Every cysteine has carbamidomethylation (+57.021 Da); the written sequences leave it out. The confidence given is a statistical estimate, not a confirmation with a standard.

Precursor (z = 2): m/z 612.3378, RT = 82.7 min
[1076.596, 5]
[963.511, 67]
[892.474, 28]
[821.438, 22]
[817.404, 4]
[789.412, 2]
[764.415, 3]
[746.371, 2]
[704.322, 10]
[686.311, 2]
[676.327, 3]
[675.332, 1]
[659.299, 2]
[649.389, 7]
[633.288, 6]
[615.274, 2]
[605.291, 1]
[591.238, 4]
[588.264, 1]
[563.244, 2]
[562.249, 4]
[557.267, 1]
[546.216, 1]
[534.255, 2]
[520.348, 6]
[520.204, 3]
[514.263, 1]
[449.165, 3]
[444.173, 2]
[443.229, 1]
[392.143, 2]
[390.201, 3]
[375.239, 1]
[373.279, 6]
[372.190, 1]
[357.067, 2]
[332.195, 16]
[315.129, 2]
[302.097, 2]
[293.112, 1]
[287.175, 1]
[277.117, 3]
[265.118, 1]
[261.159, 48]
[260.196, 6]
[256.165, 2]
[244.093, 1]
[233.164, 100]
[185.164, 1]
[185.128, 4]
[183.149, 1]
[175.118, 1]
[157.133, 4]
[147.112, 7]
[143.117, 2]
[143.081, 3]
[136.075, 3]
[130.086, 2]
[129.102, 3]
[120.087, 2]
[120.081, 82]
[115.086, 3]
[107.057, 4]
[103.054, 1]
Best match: FLAAGDEFLIK
Assignment confidence: 99%
Theoretical neutral mass: 1222.6598 Da
Cleavages seen: 10 of 10
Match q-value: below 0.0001
Source protein: CTLH domain-containing protein (AXG93_392s1340, A0A176WRY7)
Residues: 614-624
Organism: Marchantia polymorpha
Precursor neutral mass: 1222.661 Da
Ions assigned: 233.164 a2, 120.081 F immonium, 963.511 y9, 261.159 b2, 892.474 y8, 821.438 y7, 332.195 b3, 704.322 b7, 649.389 y5, 147.112 y1, 373.279 y3, 520.348 y4, 260.196 y2, 1076.596 y10, 185.128 int. LA, 157.133 int. LA-CO, 143.081 int. AA, 129.102 y1-H2O, 115.086 int. AA-CO, 676.327 a7, 449.165 int. GDEF, 764.415 y6, 277.117 int. EF, 390.201 int. EFL, 130.086 y1-NH3, 686.311 b7-H2O, 315.129 int. AAGD, 392.143 int. DEF, 256.165 int. LAA, 302.097 int. GDE, 372.190 int. EFL-H2O, 557.267 b6-H2O, 244.093 int. AGD

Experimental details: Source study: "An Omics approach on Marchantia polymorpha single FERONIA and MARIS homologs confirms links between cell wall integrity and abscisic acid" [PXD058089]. Sample species: Marchantia polymorpha. Sample details: run type: fraction series; material: thallus with rhizoids; pooled conditions: Tak-1, Tak-2, Mpfer-1, Mpmri-1; extract: strong cation exchange fractionation; fraction: SCX fraction 8. The digestion used trypsin. Which instrument and fragmentation? Q Exactive Plus and HCD.